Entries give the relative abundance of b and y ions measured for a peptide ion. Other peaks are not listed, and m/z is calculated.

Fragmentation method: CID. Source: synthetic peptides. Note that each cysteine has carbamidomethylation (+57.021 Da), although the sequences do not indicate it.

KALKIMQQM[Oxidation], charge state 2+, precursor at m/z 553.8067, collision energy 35
166.053 / 220 <y1>
200.139 / 102 <b2>
277.705 / 119 <b5++>
294.112 / 491 <y2>
313.223 / 440 <b3>
397.699 / 51 <y6++>
407.254 / 68 <b7++>
422.170 / 305 <y3>
441.318 / 796 <b4>
454.241 / 152 <y7++>
471.284 / 440 <b8++>
489.759 / 119 <y8++>
666.295 / 610 <y5>
685.443 / 525 <b6>
794.390 / 508 <y6>
813.502 / 677 <b7>
907.474 / 610 <y7>
941.560 / 643 <b8>
978.511 / 999 <y8>

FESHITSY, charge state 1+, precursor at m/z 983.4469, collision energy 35
364.150 / 20 <b3>
483.245 / 100 <y4>
501.209 / 200 <b4>
614.293 / 999 <b5>
620.304 / 100 <y5>
707.336 / 220 <y6>
715.341 / 470 <b6>
802.373 / 569 <b7>
836.378 / 10 <y7>

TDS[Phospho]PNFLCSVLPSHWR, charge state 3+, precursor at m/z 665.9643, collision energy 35
217.082 / 110 <b2>
249.632 / 70 <y3++>
293.148 / 50 <y4++>
341.675 / 140 <y5++>
361.198 / 100 <y2>
384.080 / 110 <b3>
398.217 / 150 <y6++>
481.133 / 60 <b4>
491.267 / 50 <y8++>
498.257 / 160 <y3>
571.282 / 150 <y9++>
585.289 / 180 <y4>
595.176 / 140 <b5>
627.824 / 470 <y10++>
682.342 / 969 <y5>
701.358 / 380 <y11++>
742.244 / 80 <b6>
758.380 / 150 <y12++>
795.426 / 180 <y6>
806.906 / 999 <y13++>
818.347 / 70 <b14++>
855.328 / 50 <b7>
890.405 / 350 <y14++>
894.494 / 40 <y7>
911.387 / 40 <b15++>
947.919 / 60 <y15++>
981.526 / 40 <y8>
1015.359 / 100 <b8>
1102.391 / 30 <b9>
1141.557 / 30 <y9>
1201.459 / 50 <b10>

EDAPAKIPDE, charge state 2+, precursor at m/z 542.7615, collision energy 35
245.077 / 59 <b2>
263.087 / 29 <y2>
316.114 / 59 <b3>
360.140 / 338 <y3>
385.208 / 264 <y7++>
411.721 / 15 <b8++>
413.167 / 29 <b4>
420.727 / 73 <y8++>
469.235 / 999 <b9++>
473.224 / 73 <y4>
478.240 / 29 <y9++>
484.204 / 44 <b5>
601.319 / 73 <y5>
612.299 / 29 <b6>
672.356 / 29 <y6>
725.383 / 118 <b7>
769.409 / 191 <y7>
822.436 / 15 <b8>
840.446 / 59 <y8>
937.463 / 44 <b9>

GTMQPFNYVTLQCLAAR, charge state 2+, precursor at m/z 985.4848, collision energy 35
317.193 / 40 <y3>
418.175 / 50 <b4>
430.277 / 40 <y4>
515.228 / 20 <b5>
590.308 / 250 <y5>
662.297 / 50 <b6>
718.366 / 529 <y6>
776.340 / 50 <b7>
776.901 / 440 <y13++>
831.451 / 350 <y7>
840.930 / 150 <y14++>
906.450 / 80 <y15++>
932.498 / 809 <y8>
939.403 / 80 <b8>
1031.567 / 509 <y9>
1038.471 / 130 <b9>
1139.519 / 60 <b10>
1194.630 / 320 <y10>
1252.603 / 120 <b11>
1308.673 / 200 <y11>
1380.662 / 80 <b12>
1455.741 / 50 <y12>
1540.692 / 20 <b13>
1552.794 / 999 <y13>
1653.776 / 40 <b14>
1724.813 / 30 <b15>
1795.851 / 30 <b16>

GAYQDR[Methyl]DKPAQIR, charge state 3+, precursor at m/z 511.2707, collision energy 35
175.119 / 20 <y1>
244.153 / 30 <y4++>
288.203 / 20 <y2>
292.129 / 120 <b3>
292.679 / 390 <y5++>
356.727 / 210 <y6++>
410.683 / 220 <b7++>
414.240 / 120 <y7++>
416.262 / 60 <y3>
420.188 / 20 <b4>
474.730 / 190 <b8++>
487.299 / 170 <y4>
499.299 / 450 <y8++>
523.257 / 20 <b9++>
535.215 / 60 <b5>
556.812 / 110 <y9++>
558.775 / 30 <b10++>
584.352 / 999 <y5>
620.841 / 280 <y10++>
679.347 / 60 <b12++>
702.373 / 480 <y11++>
705.331 / 40 <b6>
712.446 / 40 <y6>
737.892 / 20 <y12++>
820.358 / 270 <b7>
948.453 / 140 <b8>

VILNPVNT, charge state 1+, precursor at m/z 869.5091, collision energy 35
430.230 / 999 <y4>
440.287 / 170 <b4>
537.340 / 80 <b5>
544.273 / 380 <y5>
636.408 / 460 <b6>
657.357 / 240 <y6>
750.451 / 789 <b7>

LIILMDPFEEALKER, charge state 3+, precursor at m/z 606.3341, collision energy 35
227.175 / 100 <b2>
340.259 / 50 <b3>
453.344 / 30 <b4>
559.796 / 40 <y9++>
584.384 / 20 <b5>
617.309 / 40 <y10++>
682.829 / 270 <y11++>
739.371 / 280 <y12++>
795.913 / 569 <y13++>
796.464 / 999 <b7>
852.455 / 10 <y14++>

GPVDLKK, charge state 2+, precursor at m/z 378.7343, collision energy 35
147.113 / 190 <y1>
155.081 / 500 <b2>
252.163 / 20 <y4++>
254.150 / 220 <b3>
275.208 / 80 <y2>
301.697 / 120 <y5++>
350.224 / 340 <y6++>
369.177 / 799 <b4>
388.292 / 310 <y3>
482.261 / 290 <b5>
503.319 / 999 <y4>
602.387 / 809 <y5>
610.356 / 170 <b6>